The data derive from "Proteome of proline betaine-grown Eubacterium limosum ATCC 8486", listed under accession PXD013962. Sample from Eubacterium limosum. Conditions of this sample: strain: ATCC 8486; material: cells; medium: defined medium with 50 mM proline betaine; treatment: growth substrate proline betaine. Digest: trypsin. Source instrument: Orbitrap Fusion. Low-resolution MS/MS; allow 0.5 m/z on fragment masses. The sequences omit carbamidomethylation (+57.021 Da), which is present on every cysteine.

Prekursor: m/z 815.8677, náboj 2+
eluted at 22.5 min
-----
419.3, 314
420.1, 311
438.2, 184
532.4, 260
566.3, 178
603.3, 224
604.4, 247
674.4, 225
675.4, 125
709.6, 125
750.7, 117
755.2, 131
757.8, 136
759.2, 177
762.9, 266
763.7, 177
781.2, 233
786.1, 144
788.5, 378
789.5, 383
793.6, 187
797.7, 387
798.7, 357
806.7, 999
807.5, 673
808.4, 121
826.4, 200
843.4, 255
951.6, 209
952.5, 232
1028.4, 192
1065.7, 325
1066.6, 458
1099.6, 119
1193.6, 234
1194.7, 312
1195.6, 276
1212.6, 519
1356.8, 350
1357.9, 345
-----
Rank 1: NCYQNYNAAINASK (confidence 99%)
Molecular formula: C68H103N21O24S; Calculated mass: 1629.7206 Da; Error: +0.2 ppm; Intensity explained: 52%; Backbone bonds with an ion: 10 of 13; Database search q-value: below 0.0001; Residues the ladder does not order: N11-K14
Fragment assignments:
806.7: precursor-18^2
1212.6: b(10)
788.5: y(8)
1356.8: y(12)
1357.9: y(12) M+1
1065.7: y(10)
419.3: y(4)
532.4: y(5)
843.4: b(6)
1193.6: y(11)
674.4: y(7)
603.3: y(6)
951.6: y(9)
826.4: b(6)-17
1028.4: b(8)
438.2: b(3)
566.3: b(4)
759.2: y(13)^2
675.4: y(7) M+1
1099.6: b(9)